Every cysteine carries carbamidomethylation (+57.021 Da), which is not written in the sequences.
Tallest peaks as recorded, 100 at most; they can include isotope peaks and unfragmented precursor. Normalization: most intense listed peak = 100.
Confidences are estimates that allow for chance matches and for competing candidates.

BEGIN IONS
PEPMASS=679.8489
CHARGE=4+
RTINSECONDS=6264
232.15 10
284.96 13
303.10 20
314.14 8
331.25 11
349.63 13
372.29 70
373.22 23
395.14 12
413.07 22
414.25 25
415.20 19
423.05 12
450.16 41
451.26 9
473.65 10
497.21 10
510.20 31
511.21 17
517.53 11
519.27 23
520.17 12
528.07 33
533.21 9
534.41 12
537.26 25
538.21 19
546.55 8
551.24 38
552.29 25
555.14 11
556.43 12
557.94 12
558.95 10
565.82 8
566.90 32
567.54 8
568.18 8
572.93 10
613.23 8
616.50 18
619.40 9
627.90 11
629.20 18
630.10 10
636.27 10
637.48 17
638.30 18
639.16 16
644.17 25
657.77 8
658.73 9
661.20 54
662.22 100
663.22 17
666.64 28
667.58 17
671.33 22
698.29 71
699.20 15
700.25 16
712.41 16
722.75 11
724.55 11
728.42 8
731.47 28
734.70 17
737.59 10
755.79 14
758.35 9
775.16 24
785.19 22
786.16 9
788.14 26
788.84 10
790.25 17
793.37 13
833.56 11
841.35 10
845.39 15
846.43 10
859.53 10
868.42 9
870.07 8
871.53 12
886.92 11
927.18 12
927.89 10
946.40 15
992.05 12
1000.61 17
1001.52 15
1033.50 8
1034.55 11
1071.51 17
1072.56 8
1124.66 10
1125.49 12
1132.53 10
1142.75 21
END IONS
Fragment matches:
- 698.29: y_6
- 450.16: y_4
- 551.24: y_5
- 528.07: b_5
- 566.90: y_10++
- 510.20: b_5-H2O
- 731.47: y_13++
- 788.14: y_14++
- 303.10: y_3
- 629.20: b_6
- 1071.51: b_10
- 946.40: y_8
- 845.39: y_7
- 699.20: y_6 iso1
- 1132.53: y_10
- 232.15: y_2
- 630.10: b_6 iso1
- 846.43: y_7 iso1
- 533.21: y_5-H2O
- 758.35: b_7
- 451.26: y_4 iso1
- 1033.50: y_9
- 314.14: b_3
- 1072.56: b_10 iso1
Candidate sequences:
- (+42.01)-AAETLTELEAAIETVVSTFFTFAGR 0.99
Mods: acetylation on the N-terminus; Theoretical neutral mass: 2715.3643 Da; Matched intensity: 28%; Cleavages seen: 16 of 24; From protein: Protein S100-A13 (S100a13, P97352); Residues the ladder does not order: A1-E3, T4-L5, L8-A10, E13-V15, G24-R25

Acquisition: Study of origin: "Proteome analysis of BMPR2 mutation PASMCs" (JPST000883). Source species: Mus musculus. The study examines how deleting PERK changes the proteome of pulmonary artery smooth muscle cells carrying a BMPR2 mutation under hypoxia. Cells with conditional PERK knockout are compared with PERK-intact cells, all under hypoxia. The sample was digested using trypsin. The instrument in this experiment was Orbitrap Fusion ETD. Fragment tolerance: 0.5 m/z.